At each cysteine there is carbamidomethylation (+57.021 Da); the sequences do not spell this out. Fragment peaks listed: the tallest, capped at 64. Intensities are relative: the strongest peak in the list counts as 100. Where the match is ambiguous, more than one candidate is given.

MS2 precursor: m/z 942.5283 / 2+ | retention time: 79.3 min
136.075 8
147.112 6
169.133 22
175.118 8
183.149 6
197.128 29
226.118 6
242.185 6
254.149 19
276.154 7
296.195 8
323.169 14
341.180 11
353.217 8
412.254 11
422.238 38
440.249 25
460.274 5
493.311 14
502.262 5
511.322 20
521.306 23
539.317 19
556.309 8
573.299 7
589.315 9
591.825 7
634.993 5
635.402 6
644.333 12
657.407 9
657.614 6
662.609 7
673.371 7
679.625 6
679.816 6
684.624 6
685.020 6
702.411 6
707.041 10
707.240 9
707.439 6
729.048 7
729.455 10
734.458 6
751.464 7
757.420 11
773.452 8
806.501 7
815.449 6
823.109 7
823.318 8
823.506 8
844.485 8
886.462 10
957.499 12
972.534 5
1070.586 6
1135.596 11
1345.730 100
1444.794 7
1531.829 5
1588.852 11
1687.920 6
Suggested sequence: VPVGSVPIYQAAIEAIEK (0.99)
Molecular formula: C87H142N20O26; Bond coverage: 11 of 17; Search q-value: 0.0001
Fragment ions: 136.08 -> Y immonium, 147.11 -> y1, 169.13 -> a2, 197.13 -> b2, 254.15 -> int PVG, 276.15 -> y2, 296.20 -> b3, 341.18 -> int PVGS, 353.22 -> b4, 412.25 -> a5, 422.24 -> b5-H2O, 440.25 -> b5, 460.27 -> y4, 502.26 -> int PIYQ, 511.32 -> a6, 521.31 -> b6-H2O, 539.32 -> b6, 573.30 -> int PIYQA, 589.32 -> y5, 644.33 -> int PIYQAA, 673.37 -> y12++, 757.42 -> y14-H2O++, 972.53 -> y9, 1135.60 -> y10, 1345.73 -> y12, 1444.79 -> y13, 1531.83 -> y14, 1588.85 -> y15, 1687.92 -> y16

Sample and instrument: Organism of origin: Moorella thermoacetica ATCC 39073. Recorded for this sample: strain: ATCC 39073; material: spores; treatment: sporulation at 55 °C; medium: meat liver agar; extract: total spore protein extract. Enzyme: trypsin. Acquisition details: instrument Exactive Plus, fragmentation HCD.